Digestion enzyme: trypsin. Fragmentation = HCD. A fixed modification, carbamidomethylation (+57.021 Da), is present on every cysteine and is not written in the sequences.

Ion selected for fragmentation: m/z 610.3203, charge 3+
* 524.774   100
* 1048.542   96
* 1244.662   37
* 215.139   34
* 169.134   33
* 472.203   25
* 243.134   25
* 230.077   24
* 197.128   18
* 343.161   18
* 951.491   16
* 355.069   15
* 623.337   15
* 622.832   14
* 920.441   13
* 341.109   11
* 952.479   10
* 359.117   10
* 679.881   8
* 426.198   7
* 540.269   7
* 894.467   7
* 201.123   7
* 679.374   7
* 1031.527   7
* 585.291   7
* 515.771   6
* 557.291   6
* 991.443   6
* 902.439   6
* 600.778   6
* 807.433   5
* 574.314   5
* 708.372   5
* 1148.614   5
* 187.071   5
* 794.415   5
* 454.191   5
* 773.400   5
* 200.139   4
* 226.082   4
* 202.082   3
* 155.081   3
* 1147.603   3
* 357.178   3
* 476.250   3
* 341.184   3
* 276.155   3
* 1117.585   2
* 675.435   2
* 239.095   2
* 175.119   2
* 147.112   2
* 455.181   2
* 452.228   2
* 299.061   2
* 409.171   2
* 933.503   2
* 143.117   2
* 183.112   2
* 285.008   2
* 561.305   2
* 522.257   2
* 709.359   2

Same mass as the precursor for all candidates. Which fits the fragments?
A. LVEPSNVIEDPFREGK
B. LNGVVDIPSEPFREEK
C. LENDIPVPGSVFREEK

LENDIPVPGSVFREEK (C). Matches (b and y ions) = 1 for A, 4 for B and 19 for C.

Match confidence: 0.99
Fragment matches: 147.112 -> y1 | 276.155 -> y2 | 561.305 -> y4 | 708.372 -> y5 | 807.433 -> y6 | 894.467 -> y7 | 951.491 -> y8 | 476.250 -> y8++ | 1048.542 -> y9 | 524.774 -> y9++ | 1147.603 -> y10 | 574.314 -> y10++ | 1244.662 -> y11 | 622.832 -> y11++ | 679.374 -> y12++ | 243.134 -> b2 | 357.178 -> b3 | 472.203 -> b4 | 585.291 -> b5 | 1031.527 -> y9-NH3 | 515.771 -> y9-H2O++ | 454.191 -> b4-H2O | 455.181 -> b4-NH3 | 215.139 -> a2 | 557.291 -> a5 | 155.081 -> int PG | 169.134 -> int PV-CO | 197.128 -> int PV | 202.082 -> int ND-CO | 230.077 -> int ND | 341.109 -> int END-H2O | 341.184 -> int VPGS | 343.161 -> int NDI | 359.117 -> int END | 623.337 -> y11++ isotope | 679.881 -> y12++ isotope